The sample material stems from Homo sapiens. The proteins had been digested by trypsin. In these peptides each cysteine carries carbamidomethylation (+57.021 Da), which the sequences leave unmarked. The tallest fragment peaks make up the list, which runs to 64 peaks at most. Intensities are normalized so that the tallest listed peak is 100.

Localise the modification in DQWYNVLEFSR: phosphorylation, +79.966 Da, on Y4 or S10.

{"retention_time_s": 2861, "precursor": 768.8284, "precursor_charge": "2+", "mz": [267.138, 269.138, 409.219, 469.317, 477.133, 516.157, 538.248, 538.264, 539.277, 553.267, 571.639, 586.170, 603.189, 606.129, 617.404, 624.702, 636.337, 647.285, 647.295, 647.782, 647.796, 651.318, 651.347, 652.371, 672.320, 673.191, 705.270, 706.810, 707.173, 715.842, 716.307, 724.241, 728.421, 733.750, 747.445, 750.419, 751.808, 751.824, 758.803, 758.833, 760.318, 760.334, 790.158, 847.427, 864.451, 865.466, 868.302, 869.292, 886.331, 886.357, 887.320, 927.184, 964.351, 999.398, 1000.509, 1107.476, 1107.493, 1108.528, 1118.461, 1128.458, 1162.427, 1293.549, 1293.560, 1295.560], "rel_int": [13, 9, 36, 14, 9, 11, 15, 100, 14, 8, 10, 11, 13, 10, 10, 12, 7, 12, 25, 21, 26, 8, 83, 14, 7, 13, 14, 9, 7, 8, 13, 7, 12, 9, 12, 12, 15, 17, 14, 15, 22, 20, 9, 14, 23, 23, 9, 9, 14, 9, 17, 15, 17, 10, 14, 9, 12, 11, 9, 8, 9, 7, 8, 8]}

Localization to Y4 is in line with y3 at 409.219, y4 at 538.264 and y5 at 651.347; localization to S10 is not. The location is Y4: DQWY(ph)NVLEFSR.

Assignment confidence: 99%
Assigned peaks: 409.219 -> y3, 538.264 -> y4, 651.347 -> y5, 750.419 -> y6, 864.451 -> y7, 1107.493 -> y8, 1293.560 -> y9, 647.285 -> y9²⁺, 673.191 -> b4, 999.398 -> b7, 1128.458 -> b8, 847.427 -> y7-NH3, 868.302 -> b6-H2O, 869.292 -> b6-NH3, 760.318 -> precursor-NH3²⁺